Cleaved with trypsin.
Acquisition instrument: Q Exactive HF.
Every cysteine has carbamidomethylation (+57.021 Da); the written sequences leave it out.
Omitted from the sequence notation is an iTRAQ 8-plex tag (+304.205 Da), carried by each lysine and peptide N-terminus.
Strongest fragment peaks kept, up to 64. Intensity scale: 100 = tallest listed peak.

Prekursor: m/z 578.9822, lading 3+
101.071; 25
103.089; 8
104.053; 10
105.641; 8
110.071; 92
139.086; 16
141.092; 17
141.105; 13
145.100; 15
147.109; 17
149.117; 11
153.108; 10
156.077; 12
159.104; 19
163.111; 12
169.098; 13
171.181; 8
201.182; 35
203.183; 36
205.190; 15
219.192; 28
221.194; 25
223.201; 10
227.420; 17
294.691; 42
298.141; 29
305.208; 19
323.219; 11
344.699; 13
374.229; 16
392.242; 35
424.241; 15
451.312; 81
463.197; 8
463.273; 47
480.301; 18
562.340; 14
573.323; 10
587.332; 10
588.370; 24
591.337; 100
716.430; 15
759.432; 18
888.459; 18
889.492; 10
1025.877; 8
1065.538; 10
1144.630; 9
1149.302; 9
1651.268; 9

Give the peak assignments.
| m/z | ion |
|---|---|
| 101.071 | imm(Q) |
| 104.053 | imm(M) |
| 110.071 | imm(H) |
| 294.691 | y2^2+ |
| 305.208 | whole tag |
| 392.242 | b1 |
| 424.241 | y5^2+ |
| 451.312 | y1 |
| 463.273 | b2 |
| 573.323 | b3-H2O |
| 588.370 | y2 |
| 591.337 | b3 |
| 716.430 | y4 |
| 759.432 | b5 |
| 888.459 | b6 |
| 1144.630 | y8 |

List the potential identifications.
SAQPAEMGAHK
Chance of being right: 99%
Other candidates: none found

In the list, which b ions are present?
b1, b2, b3, b5 and b6.